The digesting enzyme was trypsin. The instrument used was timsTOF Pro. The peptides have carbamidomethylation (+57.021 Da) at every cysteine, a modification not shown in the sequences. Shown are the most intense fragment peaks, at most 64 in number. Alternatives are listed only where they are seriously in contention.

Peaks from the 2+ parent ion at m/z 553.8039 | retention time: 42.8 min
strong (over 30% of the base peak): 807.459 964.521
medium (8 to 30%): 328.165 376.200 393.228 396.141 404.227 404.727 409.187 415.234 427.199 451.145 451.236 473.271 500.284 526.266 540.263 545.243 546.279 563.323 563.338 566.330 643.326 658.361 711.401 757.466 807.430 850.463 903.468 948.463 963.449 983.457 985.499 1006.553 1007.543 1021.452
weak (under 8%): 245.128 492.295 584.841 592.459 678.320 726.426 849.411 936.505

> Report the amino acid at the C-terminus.
Arginine, R.

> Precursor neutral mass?
1105.593 Da, from (m/z − 1.00728) × 2.

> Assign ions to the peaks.
- y(3), 393.228
- y(4), 492.295
- y(5), 563.323
- y(7), 807.459
- y(7)++, 404.227
- y(8), 936.505
- y(9), 1007.543
- y(3)-NH3, 376.200
- b(5)-H2O, 526.266

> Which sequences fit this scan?
  VAEPFAVFAR: 0.99

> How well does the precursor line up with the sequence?
+1.1 ppm, based on a calculated m/z of 553.8033.

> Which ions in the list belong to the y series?
y3, y4, y5, y7, y8 and y9.